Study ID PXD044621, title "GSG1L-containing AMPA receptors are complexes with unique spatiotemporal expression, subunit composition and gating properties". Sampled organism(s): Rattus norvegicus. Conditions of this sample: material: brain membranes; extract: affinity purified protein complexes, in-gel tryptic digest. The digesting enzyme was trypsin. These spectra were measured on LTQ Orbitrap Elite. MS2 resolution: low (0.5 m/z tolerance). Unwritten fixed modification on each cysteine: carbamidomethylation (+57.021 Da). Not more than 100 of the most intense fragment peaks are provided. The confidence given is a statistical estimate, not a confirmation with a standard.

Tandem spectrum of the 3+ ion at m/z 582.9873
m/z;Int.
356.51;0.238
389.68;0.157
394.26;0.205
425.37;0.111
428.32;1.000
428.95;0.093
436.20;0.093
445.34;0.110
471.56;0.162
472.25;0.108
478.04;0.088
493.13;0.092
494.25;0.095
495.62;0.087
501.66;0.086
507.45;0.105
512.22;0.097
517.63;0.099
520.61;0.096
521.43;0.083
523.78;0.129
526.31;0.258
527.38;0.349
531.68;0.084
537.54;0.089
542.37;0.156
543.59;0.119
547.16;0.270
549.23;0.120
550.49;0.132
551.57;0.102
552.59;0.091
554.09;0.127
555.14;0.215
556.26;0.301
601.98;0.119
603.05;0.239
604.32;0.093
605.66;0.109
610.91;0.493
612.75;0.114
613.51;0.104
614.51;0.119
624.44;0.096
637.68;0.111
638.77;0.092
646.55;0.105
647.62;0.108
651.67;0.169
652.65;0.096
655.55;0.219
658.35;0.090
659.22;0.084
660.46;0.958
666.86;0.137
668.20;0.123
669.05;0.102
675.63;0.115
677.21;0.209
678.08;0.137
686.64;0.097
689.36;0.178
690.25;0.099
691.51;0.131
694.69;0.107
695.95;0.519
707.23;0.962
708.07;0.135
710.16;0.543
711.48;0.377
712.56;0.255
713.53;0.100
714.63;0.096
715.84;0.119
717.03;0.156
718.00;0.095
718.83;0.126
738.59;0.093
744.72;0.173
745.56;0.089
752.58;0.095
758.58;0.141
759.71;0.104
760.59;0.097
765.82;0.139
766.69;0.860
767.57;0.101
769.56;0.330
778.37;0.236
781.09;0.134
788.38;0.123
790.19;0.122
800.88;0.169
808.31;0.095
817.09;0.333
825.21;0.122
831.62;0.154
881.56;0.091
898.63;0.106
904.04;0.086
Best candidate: M[Oxidation]FVLTVAAENQVPLAK
Chance of being right: 0.99
Modifications: oxidation on M1
Chemical formula: C79H131N19O23S
Precursor mass error: +0.8 ppm
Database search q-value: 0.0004
Protein: Cadherin-2 (Cdh2, Q9Z1Y3)
Position in protein: 457-472
Species: Rattus norvegicus
Precursor neutral mass: 1745.940 Da
Order not shown by the fragments: M1-V3, L4-V6, P13-K16
Annotation:
428.32	y4
707.23	b6
660.46	b12^2+
610.91	b11^2+
527.38	y5
769.56	y7
778.37	b7
655.55	y6
394.26	b3
708.07	b6 13C
898.63	y8